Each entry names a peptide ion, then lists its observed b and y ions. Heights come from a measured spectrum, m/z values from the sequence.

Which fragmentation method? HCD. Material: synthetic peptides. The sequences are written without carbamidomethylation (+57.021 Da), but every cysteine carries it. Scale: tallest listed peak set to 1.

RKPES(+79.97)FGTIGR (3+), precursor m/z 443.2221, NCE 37
503.294 (1.00) [y5]
345.224 (0.38) [y3]
446.272 (0.35) [y4]
232.140 (0.31) [y2]
175.119 (0.24) [y1]
285.203 (0.17) [b2]
650.362 (0.16) [y6]
511.299 (0.12) [b4]
173.116 (0.02) [y3^2+]
256.153 (0.02) [b4^2+]
191.632 (0.01) [b3^2+]

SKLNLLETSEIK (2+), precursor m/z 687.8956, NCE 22
216.134 (1.00) [b2]
1159.657 (0.71) [y10]
260.197 (0.63) [y2]
819.446 (0.56) [y7]
1046.573 (0.46) [y9]
706.362 (0.43) [y6]
329.218 (0.37) [b3]
556.345 (0.33) [b5]
1115.594 (0.27) [b10]
147.113 (0.26) [y1]
577.319 (0.26) [y5]
669.429 (0.22) [b6]
932.530 (0.18) [y8]
1228.678 (0.16) [b11]
443.261 (0.13) [b4]
644.380 (0.13) [y11^2+]
476.271 (0.11) [y4]
798.472 (0.11) [b7]
558.301 (0.06) [b10^2+]
389.239 (0.05) [y3]
580.332 (0.05) [y10^2+]
614.843 (0.04) [b11^2+]
986.552 (0.03) [b9]

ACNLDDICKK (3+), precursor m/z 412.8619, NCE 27
778.376 (1.00) [y6]
583.271 (0.96) [y9^2+]
503.255 (0.94) [y8^2+]
435.238 (0.46) [y3]
147.113 (0.45) [y1]
663.349 (0.45) [y5]
232.075 (0.44) [b2]
446.234 (0.41) [y7^2+]
548.323 (0.29) [y4]
275.208 (0.26) [y2]
891.460 (0.24) [y7]
332.178 (0.23) [y5^2+]
274.665 (0.21) [y4^2+]
389.692 (0.20) [y6^2+]
346.118 (0.12) [b3]
459.202 (0.06) [b4]
689.256 (0.06) [b6]
1005.503 (0.05) [y8]

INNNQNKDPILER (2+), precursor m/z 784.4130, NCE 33
627.382 (1.00) [y5]
742.409 (0.20) [y6]
727.871 (0.16) [y12^2+]
670.849 (0.15) [y11^2+]
941.444 (0.15) [b8]
984.547 (0.15) [y8]
175.119 (0.14) [y1]
417.246 (0.12) [y3]
228.134 (0.09) [b2]
870.504 (0.09) [y7]
304.162 (0.08) [y2]
613.828 (0.05) [y10^2+]
1112.606 (0.05) [y9]
342.177 (0.04) [b3]
456.220 (0.04) [b4]
1226.649 (0.04) [y10]
584.279 (0.03) [b5]
1340.692 (0.03) [y11]
530.330 (0.01) [y4]

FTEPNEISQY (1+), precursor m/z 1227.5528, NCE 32
850.394 (1.00) [y7]
718.304 (0.90) [b6]
831.388 (0.41) [b7]
589.262 (0.25) [b5]
397.172 (0.23) [y3]
378.166 (0.21) [b3]
310.140 (0.18) [y2]
249.123 (0.14) [b2]
510.256 (0.11) [y4]
639.298 (0.09) [y5]
918.420 (0.09) [b8]
475.219 (0.07) [b4]
753.341 (0.06) [y6]
1046.479 (0.04) [b9]
979.437 (0.03) [y8]
182.081 (0.01) [y1]

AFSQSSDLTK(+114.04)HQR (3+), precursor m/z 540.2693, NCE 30
700.847 (1.00) [y11^2+]
593.302 (0.40) [y9^2+]
219.113 (0.14) [b2]
303.178 (0.10) [y2]
657.331 (0.10) [y10^2+]
549.786 (0.09) [y8^2+]
440.236 (0.08) [y3]
175.119 (0.07) [y1]
783.422 (0.07) [y5]
1185.597 (0.06) [y9]
448.757 (0.05) [y6^2+]
682.374 (0.05) [y4]
774.382 (0.05) [y12^2+]
506.270 (0.04) [y7^2+]
1098.565 (0.04) [y8]
896.506 (0.03) [y6]
1011.533 (0.03) [y7]
306.145 (0.02) [b3]
392.215 (0.02) [y5^2+]
341.691 (0.01) [y4^2+]

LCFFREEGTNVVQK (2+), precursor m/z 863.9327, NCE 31
1452.694 (1.00) [b12]
275.171 (0.83) [y2]
627.782 (0.80) [b10^2+]
1353.626 (0.72) [b11]
374.240 (0.65) [y3]
1254.557 (0.65) [b10]
147.113 (0.50) [y1]
677.316 (0.45) [b11^2+]
274.122 (0.43) [b2]
982.445 (0.35) [b7]
1580.753 (0.28) [b13]
1140.514 (0.17) [b9]
473.308 (0.12) [y4]
745.420 (0.12) [y7]
421.190 (0.10) [b3]
724.360 (0.10) [b5]
727.375 (0.10) [y12^2+]
1039.467 (0.09) [b8]
587.351 (0.08) [y5]
853.403 (0.08) [b6]
570.761 (0.07) [b9^2+]
1003.505 (0.06) [y9]
520.237 (0.05) [b8^2+]
807.391 (0.05) [y13^2+]
874.463 (0.05) [y8]
726.851 (0.03) [b12^2+]
688.399 (0.02) [y6]
790.880 (0.02) [b13^2+]
1306.675 (0.02) [y11]

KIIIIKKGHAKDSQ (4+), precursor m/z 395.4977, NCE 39
147.076 (1.00) [y1]
242.186 (0.91) [b2]
355.270 (0.91) [b3]
234.108 (0.36) [y2]
468.354 (0.36) [b4]
548.267 (0.36) [y5]
742.348 (0.36) [y7]
870.443 (0.36) [y8]
477.230 (0.27) [y4]
499.773 (0.27) [y9^2+]
435.725 (0.18) [y8^2+]
685.326 (0.18) [y6]
556.315 (0.09) [y10^2+]
998.538 (0.09) [y9]